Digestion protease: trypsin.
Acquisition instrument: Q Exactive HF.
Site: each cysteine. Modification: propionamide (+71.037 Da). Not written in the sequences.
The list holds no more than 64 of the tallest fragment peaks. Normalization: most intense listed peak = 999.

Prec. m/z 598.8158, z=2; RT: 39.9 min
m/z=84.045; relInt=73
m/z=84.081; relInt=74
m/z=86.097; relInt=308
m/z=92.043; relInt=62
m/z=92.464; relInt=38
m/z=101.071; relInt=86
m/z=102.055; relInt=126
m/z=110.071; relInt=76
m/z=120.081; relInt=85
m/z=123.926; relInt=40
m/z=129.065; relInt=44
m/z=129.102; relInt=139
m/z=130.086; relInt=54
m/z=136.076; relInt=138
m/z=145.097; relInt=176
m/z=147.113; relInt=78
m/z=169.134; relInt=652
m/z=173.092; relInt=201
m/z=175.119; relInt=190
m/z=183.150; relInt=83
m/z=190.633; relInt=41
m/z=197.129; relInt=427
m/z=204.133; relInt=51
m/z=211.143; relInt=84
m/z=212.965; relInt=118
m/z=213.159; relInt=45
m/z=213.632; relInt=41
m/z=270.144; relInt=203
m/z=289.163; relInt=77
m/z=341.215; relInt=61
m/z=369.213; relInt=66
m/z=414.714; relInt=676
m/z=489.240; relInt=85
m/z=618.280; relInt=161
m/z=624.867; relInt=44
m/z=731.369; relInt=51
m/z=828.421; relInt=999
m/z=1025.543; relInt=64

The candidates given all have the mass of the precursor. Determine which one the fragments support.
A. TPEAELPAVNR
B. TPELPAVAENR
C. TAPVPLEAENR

C - TAPVPLEAENR.

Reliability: 99%
Fragment assignments: y1+ 175.119, y2+ 289.163, y4+ 489.240, y5+ 618.280, y6+ 731.369, y7+ 828.421, y7++ 414.714, b2+ 173.092, b3+ 270.144, b4+ 369.213, a2+ 145.097, int(PV-CO) 169.134, int(PL-CO) 183.150, int(PV) 197.129, int(PL) 211.143, imm. E-H2O 84.045, imm. L/I 86.097, imm. E 102.055